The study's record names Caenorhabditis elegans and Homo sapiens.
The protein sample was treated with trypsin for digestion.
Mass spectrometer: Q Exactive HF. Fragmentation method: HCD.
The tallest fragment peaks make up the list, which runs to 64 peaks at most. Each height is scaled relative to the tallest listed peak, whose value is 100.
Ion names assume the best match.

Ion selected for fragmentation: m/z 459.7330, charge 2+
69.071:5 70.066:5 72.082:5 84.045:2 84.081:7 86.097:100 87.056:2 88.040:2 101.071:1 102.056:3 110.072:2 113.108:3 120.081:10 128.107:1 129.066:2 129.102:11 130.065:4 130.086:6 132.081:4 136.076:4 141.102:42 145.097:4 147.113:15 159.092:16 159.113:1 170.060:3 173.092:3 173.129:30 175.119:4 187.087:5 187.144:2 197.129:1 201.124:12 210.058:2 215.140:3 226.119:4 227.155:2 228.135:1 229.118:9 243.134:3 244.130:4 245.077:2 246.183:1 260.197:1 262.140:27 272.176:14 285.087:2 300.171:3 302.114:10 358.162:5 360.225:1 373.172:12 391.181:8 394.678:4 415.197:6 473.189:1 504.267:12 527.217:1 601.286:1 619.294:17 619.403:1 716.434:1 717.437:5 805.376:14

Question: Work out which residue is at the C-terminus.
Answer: Lysine, K.

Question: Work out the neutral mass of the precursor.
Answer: It comes to 917.451 Da, via (m/z − 1.00728) × 2.

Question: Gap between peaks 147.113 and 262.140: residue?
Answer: A difference of 115.027 is observed; it matches aspartate (D), residue mass 115.027.

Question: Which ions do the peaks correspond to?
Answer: 84.05: imm E-H2O | 84.08: imm K-NH3 | 86.10: imm L/I | 88.04: imm D | 102.06: imm E | 129.10: y1-H2O | 130.09: y1-NH3 | 147.11: y1 | 159.09: imm W | 201.12: DL-CO internal | 215.14: LE-CO internal | 229.12: DL internal | 243.13: LE internal | 244.13: y2-H2O | 245.08: ED internal | 262.14: y2 | 272.18: a2 | 300.17: b2 | 302.11: WD internal | 358.16: DLE internal | 373.17: y3-H2O | 391.18: y3 | 394.68: y6-NH3^2 | 415.20: b3 | 473.19: DLED internal | 504.27: y4 | 601.29: y5-H2O | 619.29: y5 | 805.38: y6

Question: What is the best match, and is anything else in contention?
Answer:
#1 IWDLEDK 90%
#2 LWDLEDK 5%

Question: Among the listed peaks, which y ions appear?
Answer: y1, y2, y3, y4, y5 and y6.

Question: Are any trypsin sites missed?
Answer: The peptide contains none.